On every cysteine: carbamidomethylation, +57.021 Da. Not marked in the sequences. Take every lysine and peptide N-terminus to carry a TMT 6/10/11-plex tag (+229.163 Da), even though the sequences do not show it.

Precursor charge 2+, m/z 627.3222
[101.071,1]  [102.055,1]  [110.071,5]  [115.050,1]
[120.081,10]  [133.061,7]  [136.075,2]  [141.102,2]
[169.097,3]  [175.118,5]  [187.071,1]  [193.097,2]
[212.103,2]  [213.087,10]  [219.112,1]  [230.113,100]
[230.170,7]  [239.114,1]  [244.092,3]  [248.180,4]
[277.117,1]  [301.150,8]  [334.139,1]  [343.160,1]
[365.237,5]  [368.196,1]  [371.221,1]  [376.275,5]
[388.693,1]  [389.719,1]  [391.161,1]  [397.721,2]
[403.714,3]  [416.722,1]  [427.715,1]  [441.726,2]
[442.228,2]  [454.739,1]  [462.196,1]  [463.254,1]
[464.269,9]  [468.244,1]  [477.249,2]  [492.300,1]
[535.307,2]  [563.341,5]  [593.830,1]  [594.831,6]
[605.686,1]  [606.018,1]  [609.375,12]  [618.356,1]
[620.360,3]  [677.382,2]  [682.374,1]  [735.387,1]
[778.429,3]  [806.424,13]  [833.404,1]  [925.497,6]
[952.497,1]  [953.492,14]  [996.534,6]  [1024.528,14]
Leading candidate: AYVGGEFAPN (confidence 0.99)
Formula: C55[13C]4H85N12[15N]O17
Error: +0.6 ppm
Explained intensity: 74%
Cleavages seen: 8 of 9
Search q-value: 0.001
Protein's organism: Oceanidesulfovibrio marinus
Precursor neutral mass: 1252.630 Da
Order taken from the database: A1-Y2
Peak assignments:
[101.071,1][?]  [102.055,1][immonium E]  [110.071,5][?]  [115.050,1][y1-H2O]
[120.081,10][immonium F]  [133.061,7][y1]  [136.075,2][immonium Y]  [141.102,2][internal AP-CO]
[169.097,3][internal AP]  [175.118,5][?]  [187.071,1][internal GE]  [193.097,2][?]
[212.103,2][y2-H2O]  [213.087,10][y2-NH3]  [219.112,1][internal FA]  [230.113,100][y2]
[230.170,7][tag ion]  [239.114,1][?]  [244.092,3][internal GGE]  [248.180,4][?]
[277.117,1][internal EF]  [301.150,8][y3]  [334.139,1][internal GEF]  [343.160,1][internal VGGE]
[365.237,5][?]  [368.196,1][?]  [371.221,1][?]  [376.275,5][?]
[388.693,1][?]  [389.719,1][?]  [391.161,1][internal GGEF]  [397.721,2][?]
[403.714,3][?]  [416.722,1][?]  [427.715,1][?]  [441.726,2][?]
[442.228,2][?]  [454.739,1][?]  [462.196,1][?]  [463.254,1][?]
[464.269,9][b2]  [468.244,1][?]  [477.249,2][?]  [492.300,1][?]
[535.307,2][?]  [563.341,5][b3]  [593.830,1][?]  [594.831,6][?]
[605.686,1][?]  [606.018,1][?]  [609.375,12][?]  [618.356,1][?]
[620.360,3][b4]  [677.382,2][b5]  [682.374,1][?]  [735.387,1][?]
[778.429,3][a6]  [806.424,13][b6]  [833.404,1][?]  [925.497,6][a7]
[952.497,1][?]  [953.492,14][b7]  [996.534,6][a8]  [1024.528,14][b8]

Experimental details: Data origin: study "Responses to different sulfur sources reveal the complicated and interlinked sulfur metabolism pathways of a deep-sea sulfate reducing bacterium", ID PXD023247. Source species: Oceanidesulfovibrio marinus. The sample: run type: fraction series; strain: CS1; material: cells. enzyme=trypsin. Setup: Q Exactive Plus, HCD.